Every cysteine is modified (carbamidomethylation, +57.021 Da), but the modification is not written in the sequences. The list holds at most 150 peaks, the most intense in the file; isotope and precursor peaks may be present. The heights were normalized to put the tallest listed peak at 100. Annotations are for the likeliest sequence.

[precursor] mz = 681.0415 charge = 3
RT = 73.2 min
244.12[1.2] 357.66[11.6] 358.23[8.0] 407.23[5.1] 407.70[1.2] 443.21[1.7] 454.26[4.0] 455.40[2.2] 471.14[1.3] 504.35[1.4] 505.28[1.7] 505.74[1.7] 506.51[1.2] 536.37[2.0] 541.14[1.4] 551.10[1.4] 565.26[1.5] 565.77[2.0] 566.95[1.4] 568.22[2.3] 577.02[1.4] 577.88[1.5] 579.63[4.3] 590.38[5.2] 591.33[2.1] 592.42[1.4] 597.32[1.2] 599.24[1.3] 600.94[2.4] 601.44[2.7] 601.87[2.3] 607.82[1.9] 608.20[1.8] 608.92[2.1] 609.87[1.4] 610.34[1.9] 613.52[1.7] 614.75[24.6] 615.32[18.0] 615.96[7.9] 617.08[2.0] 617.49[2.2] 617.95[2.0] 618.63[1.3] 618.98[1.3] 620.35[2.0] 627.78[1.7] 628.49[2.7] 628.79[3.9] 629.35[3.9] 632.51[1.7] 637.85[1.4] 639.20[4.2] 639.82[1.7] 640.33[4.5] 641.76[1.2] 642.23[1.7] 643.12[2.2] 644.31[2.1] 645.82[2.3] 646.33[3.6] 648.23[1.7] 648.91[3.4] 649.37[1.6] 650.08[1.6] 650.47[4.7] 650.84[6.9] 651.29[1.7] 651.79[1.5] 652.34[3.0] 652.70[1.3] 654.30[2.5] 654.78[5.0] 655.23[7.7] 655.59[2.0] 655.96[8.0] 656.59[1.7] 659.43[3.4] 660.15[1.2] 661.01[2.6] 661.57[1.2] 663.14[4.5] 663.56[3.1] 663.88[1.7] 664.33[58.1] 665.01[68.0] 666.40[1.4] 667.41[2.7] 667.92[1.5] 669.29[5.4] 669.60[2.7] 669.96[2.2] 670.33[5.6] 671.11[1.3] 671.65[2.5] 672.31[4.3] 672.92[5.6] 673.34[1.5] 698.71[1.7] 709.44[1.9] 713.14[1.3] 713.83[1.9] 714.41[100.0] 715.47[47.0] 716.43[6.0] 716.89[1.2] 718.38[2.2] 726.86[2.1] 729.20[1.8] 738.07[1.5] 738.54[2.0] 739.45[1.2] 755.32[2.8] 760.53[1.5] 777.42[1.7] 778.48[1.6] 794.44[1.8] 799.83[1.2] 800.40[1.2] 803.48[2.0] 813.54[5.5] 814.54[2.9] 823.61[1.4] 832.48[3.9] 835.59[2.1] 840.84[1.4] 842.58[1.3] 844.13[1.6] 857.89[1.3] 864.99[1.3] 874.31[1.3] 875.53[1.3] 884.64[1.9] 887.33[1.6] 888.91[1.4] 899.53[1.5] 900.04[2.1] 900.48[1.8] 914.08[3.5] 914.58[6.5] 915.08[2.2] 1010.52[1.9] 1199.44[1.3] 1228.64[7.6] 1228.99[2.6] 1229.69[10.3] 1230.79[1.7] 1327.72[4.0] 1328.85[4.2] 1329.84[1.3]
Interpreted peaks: 357.66 [y6++] | 454.26 [y4] | 590.38 [b5] | 591.33 [b5 isotope] | 614.75 [b10++] | 617.49 [y5] | 664.33 [b11++] | 714.41 [y6] | 715.47 [y6 isotope] | 718.38 [b6] | 813.54 [y7] | 814.54 [y7 isotope] | 914.08 [y15++] | 1228.64 [b10] | 1327.72 [b11]
Call: TLDLFKEYFAVPYPLPK
ID confidence: 0.99
Other possibilities: none
Matched intensity: 40% | Backbone bonds with an ion: 7 of 16 | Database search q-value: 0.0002 | Observed mass: 2040.103 Da | Residues whose order the peaks leave open: T1-L2, D3-F5, E7-A10, P14-K17

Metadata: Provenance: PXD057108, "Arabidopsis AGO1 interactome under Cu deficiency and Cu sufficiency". Taxonomy: Arabidopsis thaliana. The study searches for proteins interacting with ARGONAUTE 1 (AGO1) in Arabidopsis seedlings grown under copper deficiency or copper sufficiency. Twin-Strep-tagged AGO1 complexes from independent transgenic lines were affinity purified and identified by tandem MS, with a TST-GFP line as a control for nonspecific binding. Seedlings grown 12 days on Cu-sufficient or Cu-deficient plates; TST-AGO1 complexes purified on Strep-Tactin XT; short SDS-PAGE, in-gel trypsin digestion, C18 desalting; nanoLC C18 60 min gradient, Orbitrap Fusion positive DDA Top50 with CID ion-trap MS/MS. Proteolytic enzyme: trypsin. Spectra from Orbitrap Fusion, fragmentation method CID. Fragments were measured at unit resolution, so match them within 0.5 m/z.